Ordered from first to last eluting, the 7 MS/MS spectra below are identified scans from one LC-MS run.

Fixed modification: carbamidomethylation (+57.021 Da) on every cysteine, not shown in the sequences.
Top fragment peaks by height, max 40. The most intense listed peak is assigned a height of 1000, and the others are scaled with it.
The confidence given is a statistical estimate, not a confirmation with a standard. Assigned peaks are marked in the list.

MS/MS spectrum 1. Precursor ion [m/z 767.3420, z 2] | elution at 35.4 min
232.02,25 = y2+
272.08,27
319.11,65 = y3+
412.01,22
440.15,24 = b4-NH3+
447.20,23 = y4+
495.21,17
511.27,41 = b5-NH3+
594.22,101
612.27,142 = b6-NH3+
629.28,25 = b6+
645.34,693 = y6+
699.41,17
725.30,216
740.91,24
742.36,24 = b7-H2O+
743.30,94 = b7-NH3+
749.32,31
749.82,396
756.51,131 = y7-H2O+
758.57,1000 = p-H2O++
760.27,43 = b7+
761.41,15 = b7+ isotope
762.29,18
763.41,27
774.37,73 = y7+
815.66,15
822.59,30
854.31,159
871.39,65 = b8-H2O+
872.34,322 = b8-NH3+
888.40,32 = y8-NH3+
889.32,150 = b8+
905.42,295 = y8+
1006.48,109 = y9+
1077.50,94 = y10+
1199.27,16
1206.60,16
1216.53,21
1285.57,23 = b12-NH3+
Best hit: QQAEATMEPTQSGR 99%
Error: -12.7 ppm
Intensity explained: 75%
Cleavages seen: 8 of 13
From protein: Heat shock protein Hsp20 (dsmv_2692, S7V3F3)
Precursor neutral mass: 1532.669 Da
Residues the ladder does not order: Q1-E4, P9-T10, G13-R14

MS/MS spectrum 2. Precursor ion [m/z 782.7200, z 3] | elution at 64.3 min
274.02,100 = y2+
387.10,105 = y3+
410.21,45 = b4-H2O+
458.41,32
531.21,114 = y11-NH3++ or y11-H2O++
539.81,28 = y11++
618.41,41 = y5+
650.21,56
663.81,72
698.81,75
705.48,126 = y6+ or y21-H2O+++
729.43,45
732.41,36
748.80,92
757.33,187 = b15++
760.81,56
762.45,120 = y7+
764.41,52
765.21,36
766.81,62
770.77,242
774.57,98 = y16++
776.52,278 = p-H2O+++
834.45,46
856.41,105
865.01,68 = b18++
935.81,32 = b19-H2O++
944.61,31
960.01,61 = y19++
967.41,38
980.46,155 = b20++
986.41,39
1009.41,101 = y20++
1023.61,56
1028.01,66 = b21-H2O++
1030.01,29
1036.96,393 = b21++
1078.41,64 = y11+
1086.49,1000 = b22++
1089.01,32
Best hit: TLNVDKQPDAGEGSTAGSCAIVR 99%
Error: +4.3 ppm
Intensity explained: 72%
Cleavages seen: 10 of 22
From protein: FAD dependent oxidoreductase (dsmv_1465, S7U0M9)
Precursor neutral mass: 2345.138 Da
Residues the ladder does not order: T1-N3, D5-Q7, P8-E12, G13-T15, G17-S18, C19-A20

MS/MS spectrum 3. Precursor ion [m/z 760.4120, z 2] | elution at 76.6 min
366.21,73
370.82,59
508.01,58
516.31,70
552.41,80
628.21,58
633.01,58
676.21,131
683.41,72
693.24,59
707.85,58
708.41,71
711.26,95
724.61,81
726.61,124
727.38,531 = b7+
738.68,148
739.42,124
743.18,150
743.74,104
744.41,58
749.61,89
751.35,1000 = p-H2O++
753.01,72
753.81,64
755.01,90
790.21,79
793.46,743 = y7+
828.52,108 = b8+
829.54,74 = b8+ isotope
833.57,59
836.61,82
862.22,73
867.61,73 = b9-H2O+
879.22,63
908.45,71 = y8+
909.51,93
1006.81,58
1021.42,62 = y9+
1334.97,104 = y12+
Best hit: GKAELIDTGPLYDK 90%
Error: +10.8 ppm
Intensity explained: 52%
Cleavages seen: 5 of 13
From protein: Pyridoxamine 5-phosphate oxidase-related FMN-binding protein (dsmv_3082, S7UTC6)
Precursor neutral mass: 1518.809 Da
Residues the ladder does not order: G1-K2, A3-L5, G9-K14

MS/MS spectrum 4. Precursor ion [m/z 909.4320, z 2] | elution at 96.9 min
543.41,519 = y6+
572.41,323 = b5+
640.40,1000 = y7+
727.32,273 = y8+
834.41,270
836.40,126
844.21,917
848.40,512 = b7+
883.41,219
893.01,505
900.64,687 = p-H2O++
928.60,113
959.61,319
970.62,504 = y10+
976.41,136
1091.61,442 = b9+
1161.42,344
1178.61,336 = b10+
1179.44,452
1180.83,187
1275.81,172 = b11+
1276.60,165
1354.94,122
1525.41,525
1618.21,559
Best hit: ITVEEIYDQSPGPNAGK 90%
Error: -19.2 ppm
Intensity explained: 49%
Cleavages seen: 5 of 16
From protein: Pyridoxamine 5-phosphate oxidase-related FMN-binding protein (dsmv_3082, S7UTC6)
Precursor neutral mass: 1816.849 Da
Residues the ladder does not order: I1-E5, I6-Y7, D8-Q9, G12-K17

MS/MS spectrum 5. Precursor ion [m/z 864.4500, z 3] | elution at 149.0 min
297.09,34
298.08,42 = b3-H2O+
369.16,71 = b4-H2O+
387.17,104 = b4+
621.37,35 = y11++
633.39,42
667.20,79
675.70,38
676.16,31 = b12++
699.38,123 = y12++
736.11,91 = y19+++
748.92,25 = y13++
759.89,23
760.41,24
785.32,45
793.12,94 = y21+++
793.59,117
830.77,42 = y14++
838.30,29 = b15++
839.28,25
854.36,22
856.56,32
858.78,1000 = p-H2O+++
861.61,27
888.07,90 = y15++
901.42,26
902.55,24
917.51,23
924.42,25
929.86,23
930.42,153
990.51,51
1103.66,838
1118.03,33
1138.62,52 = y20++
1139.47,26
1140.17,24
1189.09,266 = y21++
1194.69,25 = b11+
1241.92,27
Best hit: VDTAPEGFDYVRPLDDEAEIIVK 90%
Error: +18.5 ppm
Intensity explained: 54%
Cleavages seen: 9 of 22
From protein: Ribosome hibernation promoting factor (hpf, S7V2L1)
Precursor neutral mass: 2590.328 Da
Residues the ladder does not order: V1-D2, P5-F8, P13-D15, D16-K23

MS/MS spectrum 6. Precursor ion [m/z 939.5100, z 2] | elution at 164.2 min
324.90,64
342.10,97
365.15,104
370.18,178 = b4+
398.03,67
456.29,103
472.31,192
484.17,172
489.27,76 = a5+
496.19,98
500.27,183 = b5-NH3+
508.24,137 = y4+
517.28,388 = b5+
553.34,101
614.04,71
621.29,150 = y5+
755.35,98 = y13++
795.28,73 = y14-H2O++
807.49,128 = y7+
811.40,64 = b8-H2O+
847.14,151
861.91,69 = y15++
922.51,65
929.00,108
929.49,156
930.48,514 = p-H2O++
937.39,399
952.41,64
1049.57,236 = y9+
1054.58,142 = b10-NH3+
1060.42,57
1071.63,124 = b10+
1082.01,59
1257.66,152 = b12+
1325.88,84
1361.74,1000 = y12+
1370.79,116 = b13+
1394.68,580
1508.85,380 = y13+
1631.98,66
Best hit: GVNVFPSQIESVLMETK 99%
Error: +23.9 ppm
Intensity explained: 60%
Cleavages seen: 7 of 16
From protein: Phenylacetate-coenzyme A ligase (dsmv_0919, S7VJZ9)
Precursor neutral mass: 1877.005 Da
Residues the ladder does not order: G1-V2, N3-V4, P6-Q8, I9-E10, S11-V12, M14-K17

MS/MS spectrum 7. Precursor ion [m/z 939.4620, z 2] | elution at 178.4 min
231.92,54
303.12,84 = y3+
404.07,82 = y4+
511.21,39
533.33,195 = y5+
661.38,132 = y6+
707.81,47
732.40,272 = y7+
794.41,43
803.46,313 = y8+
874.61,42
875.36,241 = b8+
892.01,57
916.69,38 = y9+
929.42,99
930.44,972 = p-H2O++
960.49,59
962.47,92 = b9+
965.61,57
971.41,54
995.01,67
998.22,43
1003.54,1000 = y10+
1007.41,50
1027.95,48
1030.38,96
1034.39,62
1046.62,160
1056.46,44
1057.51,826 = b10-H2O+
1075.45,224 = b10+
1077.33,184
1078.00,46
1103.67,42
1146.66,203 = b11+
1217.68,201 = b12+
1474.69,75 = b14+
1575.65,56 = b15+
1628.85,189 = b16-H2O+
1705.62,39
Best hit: (pyro)-QTTLYDAVSLAAQETAGR 99%
Error: -3.8 ppm
Intensity explained: 78%
Cleavages seen: 8 of 17
From protein: VWFA-related domain-containing protein (dsmv_0693, S7UUE8)
Precursor neutral mass: 1876.909 Da
Residues the ladder does not order: Q1-V8, A16-R18

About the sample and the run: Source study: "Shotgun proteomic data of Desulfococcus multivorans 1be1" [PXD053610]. Sample: Desulfococcus multivorans DSM 2059. Proteogenomic study of how Desulfobacteraceae sulfate-reducing bacteria achieve nutritional versatility. Desulfococcus multivorans 1be1 was grown on many single substrates (17 conditions), and whole-cell soluble proteomes from three biological replicates per substrate were profiled by shotgun LC-MS/MS to find substrate-specific and constitutive proteins. Cell pellets lysed in urea/thiourea buffer, reduced (DTT), alkylated (iodoacetamide), trypsin in-solution digest; nanoLC trap-column with 25 cm C18, 240-min gradient; captive spray ESI, amaZon speed ETD ion trap, positive mode, top-20 MS/MS. Conditions of this sample: strain: 1be1 (DSM 2059); material: cells; extract: whole-cell lysate, tryptic digest (soluble proteins, shotgun). Protease used: trypsin. The peptides were measured on Bruker Daltonics amaZon series. Fragment m/z values are accurate only to about 0.5.